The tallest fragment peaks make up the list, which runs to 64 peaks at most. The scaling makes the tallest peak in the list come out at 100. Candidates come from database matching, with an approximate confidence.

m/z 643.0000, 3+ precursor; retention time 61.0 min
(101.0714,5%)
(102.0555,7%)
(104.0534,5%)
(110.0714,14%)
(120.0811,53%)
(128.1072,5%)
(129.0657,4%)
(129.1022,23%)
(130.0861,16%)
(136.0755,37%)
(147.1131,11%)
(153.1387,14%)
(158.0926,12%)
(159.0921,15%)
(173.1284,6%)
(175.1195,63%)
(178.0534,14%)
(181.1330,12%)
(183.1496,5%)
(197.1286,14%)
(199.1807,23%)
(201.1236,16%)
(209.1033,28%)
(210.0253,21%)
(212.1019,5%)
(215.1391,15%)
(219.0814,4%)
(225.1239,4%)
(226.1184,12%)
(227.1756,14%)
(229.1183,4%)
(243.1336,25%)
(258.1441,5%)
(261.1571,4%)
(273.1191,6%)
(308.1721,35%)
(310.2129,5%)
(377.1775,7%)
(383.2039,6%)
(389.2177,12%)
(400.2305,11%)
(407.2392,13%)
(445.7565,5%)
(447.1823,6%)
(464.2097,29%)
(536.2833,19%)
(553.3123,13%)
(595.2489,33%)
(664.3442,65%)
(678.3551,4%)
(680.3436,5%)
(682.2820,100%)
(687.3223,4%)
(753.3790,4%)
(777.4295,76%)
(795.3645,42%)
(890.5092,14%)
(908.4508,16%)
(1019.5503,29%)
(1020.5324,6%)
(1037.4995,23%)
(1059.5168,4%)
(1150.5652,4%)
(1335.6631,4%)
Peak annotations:
175.12 → y1 +R
377.18 → y3 +SD
464.21 → y4 +S
595.25 → y5 +M
682.28 → y6 +S
795.36 → y7 +L
908.45 → y8 +L
1037.50 → y9 +E
1150.57 → y10 +I
209.10 → b2 +AH
308.17 → b3 +V
407.24 → b4 +V
536.28 → b5 +E
664.34 → b6 +Q
777.43 → b7 +I
389.22 → b7²⁺
890.51 → b8 +I
445.76 → b8²⁺
1019.55 → b9 +E
158.09 → y1-NH3
273.12 → y2-NH3
447.18 → y4-NH3
173.13 → int LS-CO
199.18 → int II-CO
201.12 → int LS
215.14 → int IE-CO
219.08 → int SM
225.12 → int IE-H2O
227.18 → int II
229.12 → int VE
243.13 → int IE
101.07 → imm Q
102.06 → imm E
104.05 → imm M
110.07 → imm H
Proposed sequence: AHVVEQIIELLSMSSDR, probability 0.90
PTMs: none
Monoisotopic mass: 1925.9881 Da
Precursor mass error: -5.1 ppm
Intensity explained: 70%
Bonds covered: 14 of 16
Protein match: Cilia- and flagella-associated protein 47 (CFAP47, Q6ZTR5)
Location: 234-250
Species: Homo sapiens
Neutral mass: 1925.978 Da
Order not shown by the fragments: A1-H2, S15-D16

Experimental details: The sample analysed here came from Homo sapiens. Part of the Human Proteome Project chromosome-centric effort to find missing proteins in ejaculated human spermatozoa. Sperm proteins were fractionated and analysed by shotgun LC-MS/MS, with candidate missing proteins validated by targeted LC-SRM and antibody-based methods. The sample: material: ejaculated spermatozoa. Proteolytic enzyme: trypsin. The data were collected using HCD fragmentation.